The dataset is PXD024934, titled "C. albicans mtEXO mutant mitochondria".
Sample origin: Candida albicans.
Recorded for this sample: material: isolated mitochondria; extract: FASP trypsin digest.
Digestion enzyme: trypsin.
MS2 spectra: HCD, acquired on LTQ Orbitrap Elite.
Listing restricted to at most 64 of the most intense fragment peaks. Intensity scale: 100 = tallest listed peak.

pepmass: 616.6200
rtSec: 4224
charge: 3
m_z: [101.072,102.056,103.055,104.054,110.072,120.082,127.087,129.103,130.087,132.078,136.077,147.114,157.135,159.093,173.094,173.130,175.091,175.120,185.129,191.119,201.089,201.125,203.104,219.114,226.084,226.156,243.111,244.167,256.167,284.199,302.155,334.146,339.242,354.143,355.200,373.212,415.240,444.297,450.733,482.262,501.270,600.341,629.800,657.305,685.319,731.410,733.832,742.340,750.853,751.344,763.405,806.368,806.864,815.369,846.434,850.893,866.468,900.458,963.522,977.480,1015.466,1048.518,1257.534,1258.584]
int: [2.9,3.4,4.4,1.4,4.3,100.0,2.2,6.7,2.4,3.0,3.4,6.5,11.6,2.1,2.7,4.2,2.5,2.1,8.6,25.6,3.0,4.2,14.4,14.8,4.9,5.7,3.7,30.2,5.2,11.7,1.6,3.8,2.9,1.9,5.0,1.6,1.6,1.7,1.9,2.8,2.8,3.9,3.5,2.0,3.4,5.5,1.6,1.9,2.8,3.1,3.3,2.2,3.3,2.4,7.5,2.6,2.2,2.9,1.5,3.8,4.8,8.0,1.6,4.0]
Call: FAENQGWDHYVQEPK
Conf.: 0.99
Chemical formula: C84H114N22O26
Error: +5.8 ppm
Matched intensity: 66%
Bond coverage: 11 of 14
Species: Candida albicans
Residues the ladder does not order: N4-Q5, G6-D8
Peaks accounted for:
101.072: imm(Q)
102.056: imm(E)
110.072: imm(H)
120.082: imm(F)
129.103: y1-H2O+
130.087: y1-NH3+
136.077: imm(Y)
147.114: y1+
159.093: imm(W)
173.094: int. AE-CO
191.119: a2+
201.089: int. AE
219.114: b2+
226.156: y2-H2O+
243.111: int. NQ
244.167: y2+
355.200: y3-H2O+
373.212: y3+
450.733: y7++
501.270: y4+
600.341: y5+
629.800: y10++
685.319: y11-NH3++
742.340: y12-NH3++
750.853: y12++
763.405: y6+
806.368: y13-H2O++
806.864: y13-NH3++
815.369: y13++
850.893: y14++
900.458: y7+
1258.584: y10+
Probable co-eluting peptide: AIAMDGTEGLVR [z=2] - y1+ 175.120, b2+ 185.129, b3+ 256.167, y4+ 444.297, y7+ 731.410, y8+ 846.434, y9+ 977.480, y10+ 1048.518